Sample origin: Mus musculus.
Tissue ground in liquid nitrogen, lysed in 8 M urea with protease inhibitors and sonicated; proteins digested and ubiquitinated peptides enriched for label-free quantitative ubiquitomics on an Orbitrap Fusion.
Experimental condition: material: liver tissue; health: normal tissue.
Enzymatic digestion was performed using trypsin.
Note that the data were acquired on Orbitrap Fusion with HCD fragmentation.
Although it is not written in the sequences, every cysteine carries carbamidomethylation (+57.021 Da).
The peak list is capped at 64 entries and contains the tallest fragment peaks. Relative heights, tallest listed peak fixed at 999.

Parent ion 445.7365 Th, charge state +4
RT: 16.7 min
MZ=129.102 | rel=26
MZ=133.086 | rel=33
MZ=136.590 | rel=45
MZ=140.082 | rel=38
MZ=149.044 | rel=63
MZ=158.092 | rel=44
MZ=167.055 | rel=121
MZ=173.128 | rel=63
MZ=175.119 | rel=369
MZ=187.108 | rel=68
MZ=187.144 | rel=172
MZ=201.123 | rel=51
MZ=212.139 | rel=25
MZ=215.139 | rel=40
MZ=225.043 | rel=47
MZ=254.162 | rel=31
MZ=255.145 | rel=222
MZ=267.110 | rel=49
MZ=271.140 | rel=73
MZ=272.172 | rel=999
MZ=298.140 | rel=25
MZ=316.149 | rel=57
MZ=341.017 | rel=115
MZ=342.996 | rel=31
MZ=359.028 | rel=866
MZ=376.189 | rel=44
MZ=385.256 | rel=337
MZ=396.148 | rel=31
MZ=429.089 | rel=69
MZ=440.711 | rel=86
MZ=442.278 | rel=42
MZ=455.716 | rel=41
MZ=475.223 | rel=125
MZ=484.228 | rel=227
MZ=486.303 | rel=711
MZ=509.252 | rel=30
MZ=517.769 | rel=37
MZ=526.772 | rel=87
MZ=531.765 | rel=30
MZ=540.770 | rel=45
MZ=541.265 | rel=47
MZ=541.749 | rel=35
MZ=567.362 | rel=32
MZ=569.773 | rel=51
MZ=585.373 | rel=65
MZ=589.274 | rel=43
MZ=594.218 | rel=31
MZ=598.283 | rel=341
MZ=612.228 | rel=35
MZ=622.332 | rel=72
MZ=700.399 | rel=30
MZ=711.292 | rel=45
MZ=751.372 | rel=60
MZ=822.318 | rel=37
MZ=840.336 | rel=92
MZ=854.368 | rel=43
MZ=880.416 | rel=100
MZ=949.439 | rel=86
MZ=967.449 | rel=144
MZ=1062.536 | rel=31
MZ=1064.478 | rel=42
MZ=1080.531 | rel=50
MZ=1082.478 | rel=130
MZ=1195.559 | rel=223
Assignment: IK(+114.04)EHEESLDVTIPR, probability 0.99
Modifications: a diglycine remnant of ubiquitin on K2; Elemental formula: C76H126N22O27; Precursor error: +0.3 ppm; Backbone bonds with an ion: 10 of 13; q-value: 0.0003; Residues whose order the peaks leave open: I1-H4
Peak identities:
MZ=129.102 | rel=26 | annotation=unassigned
MZ=133.086 | rel=33 | annotation=unassigned
MZ=136.590 | rel=45 | annotation=y2++
MZ=140.082 | rel=38 | annotation=unassigned
MZ=149.044 | rel=63 | annotation=unassigned
MZ=158.092 | rel=44 | annotation=y1-NH3+
MZ=167.055 | rel=121 | annotation=unassigned
MZ=173.128 | rel=63 | annotation=SL-CO internal
MZ=175.119 | rel=369 | annotation=y1+
MZ=187.108 | rel=68 | annotation=unassigned
MZ=187.144 | rel=172 | annotation=TI-CO internal
MZ=201.123 | rel=51 | annotation=SL internal
MZ=212.139 | rel=25 | annotation=unassigned
MZ=215.139 | rel=40 | annotation=TI internal
MZ=225.043 | rel=47 | annotation=unassigned
MZ=254.162 | rel=31 | annotation=y2-H2O+
MZ=255.145 | rel=222 | annotation=y2-NH3+
MZ=267.110 | rel=49 | annotation=EH internal
MZ=271.140 | rel=73 | annotation=unassigned
MZ=272.172 | rel=999 | annotation=y2+
MZ=298.140 | rel=25 | annotation=SLD-H2O internal
MZ=316.149 | rel=57 | annotation=SLD internal
MZ=341.017 | rel=115 | annotation=unassigned
MZ=342.996 | rel=31 | annotation=unassigned
MZ=359.028 | rel=866 | annotation=unassigned
MZ=376.189 | rel=44 | annotation=b5++
MZ=385.256 | rel=337 | annotation=y3+
MZ=396.148 | rel=31 | annotation=unassigned
MZ=429.089 | rel=69 | annotation=unassigned
MZ=440.711 | rel=86 | annotation=b6++
MZ=442.278 | rel=42 | annotation=unassigned
MZ=455.716 | rel=41 | annotation=unassigned
MZ=475.223 | rel=125 | annotation=b7-H2O++
MZ=484.228 | rel=227 | annotation=b7++
MZ=486.303 | rel=711 | annotation=y4+
MZ=509.252 | rel=30 | annotation=unassigned
MZ=517.769 | rel=37 | annotation=unassigned
MZ=526.772 | rel=87 | annotation=unassigned
MZ=531.765 | rel=30 | annotation=b8-H2O++
MZ=540.770 | rel=45 | annotation=b8++
MZ=541.265 | rel=47 | annotation=unassigned
MZ=541.749 | rel=35 | annotation=unassigned
MZ=567.362 | rel=32 | annotation=y5-H2O+
MZ=569.773 | rel=51 | annotation=unassigned
MZ=585.373 | rel=65 | annotation=y5+
MZ=589.274 | rel=43 | annotation=b9-H2O++
MZ=594.218 | rel=31 | annotation=unassigned
MZ=598.283 | rel=341 | annotation=b9++
MZ=612.228 | rel=35 | annotation=unassigned
MZ=622.332 | rel=72 | annotation=b4+
MZ=700.399 | rel=30 | annotation=y6+
MZ=711.292 | rel=45 | annotation=unassigned
MZ=751.372 | rel=60 | annotation=b5+
MZ=822.318 | rel=37 | annotation=unassigned
MZ=840.336 | rel=92 | annotation=unassigned
MZ=854.368 | rel=43 | annotation=unassigned
MZ=880.416 | rel=100 | annotation=b6+
MZ=949.439 | rel=86 | annotation=b7-H2O+
MZ=967.449 | rel=144 | annotation=b7+
MZ=1062.536 | rel=31 | annotation=unassigned
MZ=1064.478 | rel=42 | annotation=unassigned
MZ=1080.531 | rel=50 | annotation=b8+
MZ=1082.478 | rel=130 | annotation=unassigned
MZ=1195.559 | rel=223 | annotation=b9+